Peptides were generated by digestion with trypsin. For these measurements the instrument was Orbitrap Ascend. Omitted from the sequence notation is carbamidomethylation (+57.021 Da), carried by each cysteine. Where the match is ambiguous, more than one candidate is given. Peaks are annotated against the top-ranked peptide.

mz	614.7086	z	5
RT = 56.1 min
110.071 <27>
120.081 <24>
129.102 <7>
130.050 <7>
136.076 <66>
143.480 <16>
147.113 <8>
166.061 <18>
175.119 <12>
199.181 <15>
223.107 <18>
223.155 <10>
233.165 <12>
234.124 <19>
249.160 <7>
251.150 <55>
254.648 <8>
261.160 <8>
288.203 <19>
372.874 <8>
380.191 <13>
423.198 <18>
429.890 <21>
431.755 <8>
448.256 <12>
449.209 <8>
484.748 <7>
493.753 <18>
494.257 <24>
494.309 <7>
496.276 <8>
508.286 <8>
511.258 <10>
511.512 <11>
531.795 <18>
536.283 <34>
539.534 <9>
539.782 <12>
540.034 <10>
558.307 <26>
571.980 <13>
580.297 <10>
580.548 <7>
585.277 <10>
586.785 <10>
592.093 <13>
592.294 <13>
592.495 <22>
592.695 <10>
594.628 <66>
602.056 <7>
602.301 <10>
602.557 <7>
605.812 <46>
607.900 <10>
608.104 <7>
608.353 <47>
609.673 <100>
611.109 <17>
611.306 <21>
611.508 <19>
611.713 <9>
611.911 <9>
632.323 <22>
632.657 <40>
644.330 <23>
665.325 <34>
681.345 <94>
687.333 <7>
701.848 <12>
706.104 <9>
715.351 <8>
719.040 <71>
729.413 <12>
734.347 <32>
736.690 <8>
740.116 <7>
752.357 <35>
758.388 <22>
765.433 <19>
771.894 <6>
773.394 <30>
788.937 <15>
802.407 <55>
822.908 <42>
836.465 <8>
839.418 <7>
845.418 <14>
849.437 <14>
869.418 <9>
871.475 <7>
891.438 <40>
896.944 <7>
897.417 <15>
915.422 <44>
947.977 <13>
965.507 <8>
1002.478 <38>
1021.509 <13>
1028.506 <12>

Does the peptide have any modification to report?
No modifications to list.

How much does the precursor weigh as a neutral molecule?
Evaluating 5 × (m/z − 1.00728) gives 3068.507 Da.

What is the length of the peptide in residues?
The peptide is 25 residues long.

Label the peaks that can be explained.
- imm. H, 110.071
- imm. F, 120.081
- imm. Y, 136.076
- y1, 175.119
- a2, 223.155
- IF-CO internal, 233.165
- b2, 251.150
- IF internal, 261.160
- y2, 288.203
- LHE internal, 380.191
- b4, 423.198
- y10^3+, 429.890
- b8-H2O^2+, 449.209
- y7^2+, 494.257
- a5, 508.286
- SYIF internal, 511.258
- b5, 536.283
- y8^2+, 558.307
- y24^5+, 592.093
- y24^5+ iso1, 592.294
- y24^5+ iso2, 592.495
- y24^5+ iso3, 592.695
- y14^3+, 594.628
- precursor-H2O^5+, 611.109
- precursor-NH3^5+, 611.306
- precursor-NH3^5+ iso1, 611.508
- precursor-NH3^5+ iso2, 611.713
- precursor-NH3^5+ iso3, 611.911
- y15^3+, 632.323
- y15^3+ iso1, 632.657
- y10^2+, 644.330
- b6, 665.325
- y16^3+, 681.345
- y11^2+, 701.848
- y17^3+, 719.040
- b7-H2O, 734.347
- b7, 752.357
- y12^2+, 758.388
- y18^3+, 773.394
- y19^3+, 802.407
- y13^2+, 822.908
- y20^3+, 845.418
- y14^2+, 891.438
- b8-H2O, 897.417
- b8, 915.422
- y15^2+, 947.977
- y16^2+, 1021.509
- b9, 1028.506

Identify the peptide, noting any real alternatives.
1) IHGDLESYIFLHELDGDKHRYNELR: 99%